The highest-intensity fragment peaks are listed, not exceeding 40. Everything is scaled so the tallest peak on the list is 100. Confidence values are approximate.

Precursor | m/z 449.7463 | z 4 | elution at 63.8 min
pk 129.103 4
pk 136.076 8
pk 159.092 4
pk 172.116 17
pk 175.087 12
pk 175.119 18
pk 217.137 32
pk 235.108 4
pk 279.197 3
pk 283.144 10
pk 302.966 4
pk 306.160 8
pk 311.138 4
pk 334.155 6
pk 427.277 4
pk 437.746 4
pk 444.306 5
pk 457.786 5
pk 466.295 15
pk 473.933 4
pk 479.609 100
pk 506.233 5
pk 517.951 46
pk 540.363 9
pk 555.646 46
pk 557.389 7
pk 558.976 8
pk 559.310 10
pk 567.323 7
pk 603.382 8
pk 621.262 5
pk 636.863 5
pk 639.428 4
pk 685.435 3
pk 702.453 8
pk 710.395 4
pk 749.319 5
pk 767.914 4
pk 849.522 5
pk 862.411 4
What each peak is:
479.609 → y11³⁺
517.951 → y12³⁺
555.646 → y13³⁺
217.137 → a2
175.119 → y1
466.295 → y7²⁺
540.363 → y4-NH3
567.323 → y9²⁺
557.389 → y4
506.233 → int(DFRS)
457.786 → y7-NH3²⁺
636.863 → y10-NH3²⁺
444.306 → y3
427.277 → y3-NH3
639.428 → y5-NH3
710.395 → y11-NH3²⁺
767.914 → y12-NH3²⁺
279.197 → y4²⁺
Best hit: MLDFRSDQFVIIRR [firm]
PTMs: none
Molecular formula: C80H130N24O21S
Theoretical neutral mass: 1794.9563 Da
Share of listed intensity explained: 69%
Taxon: Homo sapiens
Measured neutral mass: 1794.956 Da
Order not fixed by the main ion series: F4-R5, S6-D7, Q8-V10, I12-R13

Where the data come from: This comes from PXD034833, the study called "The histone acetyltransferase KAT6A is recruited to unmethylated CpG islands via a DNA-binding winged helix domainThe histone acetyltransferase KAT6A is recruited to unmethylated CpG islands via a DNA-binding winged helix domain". The sample comes from Homo sapiens. The sample: strain: HEK293; material: cells; extract: FLAG immunoprecipitation. Protease: trypsin. Mass spectrometer: Q Exactive HF. Fragmentation method: HCD.